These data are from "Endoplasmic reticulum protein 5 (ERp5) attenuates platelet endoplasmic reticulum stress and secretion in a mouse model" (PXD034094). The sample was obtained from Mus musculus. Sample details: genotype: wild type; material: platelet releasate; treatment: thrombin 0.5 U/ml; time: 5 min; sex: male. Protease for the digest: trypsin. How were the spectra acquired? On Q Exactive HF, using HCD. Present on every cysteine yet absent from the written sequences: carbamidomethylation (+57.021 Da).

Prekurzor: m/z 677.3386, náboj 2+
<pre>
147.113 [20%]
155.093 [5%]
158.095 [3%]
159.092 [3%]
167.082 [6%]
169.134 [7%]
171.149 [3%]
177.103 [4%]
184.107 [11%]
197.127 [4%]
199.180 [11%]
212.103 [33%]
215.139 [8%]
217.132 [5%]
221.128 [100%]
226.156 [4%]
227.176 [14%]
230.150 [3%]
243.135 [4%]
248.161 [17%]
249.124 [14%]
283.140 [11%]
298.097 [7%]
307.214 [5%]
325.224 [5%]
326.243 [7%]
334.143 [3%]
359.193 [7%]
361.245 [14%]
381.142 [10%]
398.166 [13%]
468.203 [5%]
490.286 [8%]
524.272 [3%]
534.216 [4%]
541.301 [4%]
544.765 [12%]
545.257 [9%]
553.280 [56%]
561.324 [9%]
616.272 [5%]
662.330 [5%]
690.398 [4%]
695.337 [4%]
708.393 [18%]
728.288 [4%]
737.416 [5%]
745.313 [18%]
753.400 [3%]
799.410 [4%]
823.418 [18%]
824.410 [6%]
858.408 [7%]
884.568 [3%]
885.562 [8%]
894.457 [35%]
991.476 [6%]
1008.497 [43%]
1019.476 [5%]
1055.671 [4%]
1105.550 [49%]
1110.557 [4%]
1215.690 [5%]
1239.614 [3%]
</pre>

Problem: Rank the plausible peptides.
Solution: {"TFPNADFAEITK": "near certain"}

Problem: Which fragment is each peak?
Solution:
147.113,y1
248.161,y2
361.245,y3
490.286,y4
561.324,y5
708.393,y6
823.418,y7
894.457,y8
1008.497,y9
1105.550,y10
553.280,y10 2+
249.124,b2
230.150,y2-H2O
991.476,y9-NH3
544.765,y10-NH3 2+
221.128,a2
184.107,PN-CO internal
197.127,IT-H2O internal
212.103,PN internal
215.139,IT internal
243.135,EI internal
283.140,PNA internal
398.166,PNAD internal
616.272,PNADFA internal

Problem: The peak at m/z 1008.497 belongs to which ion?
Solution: Assignment for m/z 1008.497: y9, i.e. the last 9 residues (NADFAEITK), charge 1+.

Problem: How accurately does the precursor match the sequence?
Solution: The m/z should be 677.3379 in theory, so the error is +1.0 ppm.

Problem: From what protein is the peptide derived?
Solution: Albumin (Alb, P07724), residues 246 to 257.

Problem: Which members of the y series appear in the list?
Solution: y1, y2, y3, y4, y5, y6, y7, y8, y9 and y10.